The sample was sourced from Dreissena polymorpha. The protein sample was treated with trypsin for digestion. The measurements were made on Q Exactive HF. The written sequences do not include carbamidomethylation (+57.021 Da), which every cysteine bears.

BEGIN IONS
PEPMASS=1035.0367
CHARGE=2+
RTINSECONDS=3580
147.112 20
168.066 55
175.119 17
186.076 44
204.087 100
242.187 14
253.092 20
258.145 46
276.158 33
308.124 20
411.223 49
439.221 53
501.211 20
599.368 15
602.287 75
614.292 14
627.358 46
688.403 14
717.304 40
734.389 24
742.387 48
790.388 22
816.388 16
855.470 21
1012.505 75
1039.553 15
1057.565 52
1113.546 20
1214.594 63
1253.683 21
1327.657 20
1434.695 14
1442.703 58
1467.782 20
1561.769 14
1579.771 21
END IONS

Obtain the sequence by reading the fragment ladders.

At charge 2+, a precursor m/z of 1035.0367 gives a neutral mass of 2068.059 Da.

With water plus a proton (19.018) as the starting point, the y ladder from the C-terminus reads:
y1 147.112: +128.094 = K
y2 276.158: +129.046 = E
y3 439.221: +163.063 = Y
y4 602.287: +163.066 = Y
y5 717.304: +115.017 = D
y6 816.388: +99.084 = V
y8 1012.505: +196.117 = a gap (could be P + V, in either order)
y9 1113.546: +101.041 = T
y10 1214.594: +101.048 = T
y12 1442.703: +228.109 = a gap (could be D + L/I, or E + V, or M + P, in either order)
y13 1579.771: +137.068 = H
What is left from the last y ion to MH+: 489.30 = residues not identified by this step

The b series is read from the N-terminus and starts from a proton (1.007):
b2 242.187: +241.180 = a gap (could be K + L/I, in either order)
b? 627.358: +385.171 = residues not identified by this step
b? 742.387: +115.029 = D
b? 855.470: +113.083 = L/I
b? 1057.565: +202.095 = a gap (could be A + M, or T + T, in either order)
b? 1253.683: +196.118 = a gap (could be P + V, in either order)
b? 1467.782: +214.099 = a gap (could be D + V, in either order)

Across the two ladders, b 242.187 to the complement of y 1579.771: 248.12 = a gap (could be F + T, in either order)

The steps fix {241.180}{248.12}HDLTT{196.118}VDYYEK, where a mass stands for residues that they leave open. Any L could be I.

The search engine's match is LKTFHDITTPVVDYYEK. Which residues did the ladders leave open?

Gap 241.180 -> LK (241.179)
Gap 248.12 -> TF (248.116)
Gap 196.118 -> PV (196.121)
Total: 2068.052 Da calculated, 2068.059 Da from the precursor.

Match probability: 0.99
Annotated peaks: y1 at 147.11; b2 at 242.19; int. HD at 253.09; y2-H2O at 258.15; y2 at 276.16; int. PVVD at 411.22; y3 at 439.22; int. TFHD at 501.21; a5 at 599.37; y4 at 602.29; b5 at 627.36; y5 at 717.30; b13++ at 734.39; b6 at 742.39; y13++ at 790.39; y6 at 816.39; b7 at 855.47; y8 at 1012.51; b9-H2O at 1039.55; b9 at 1057.57; y9 at 1113.55; y10 at 1214.59; b11 at 1253.68; y11 at 1327.66; y12 at 1442.70; b13 at 1467.78; y13-H2O at 1561.77; y13 at 1579.77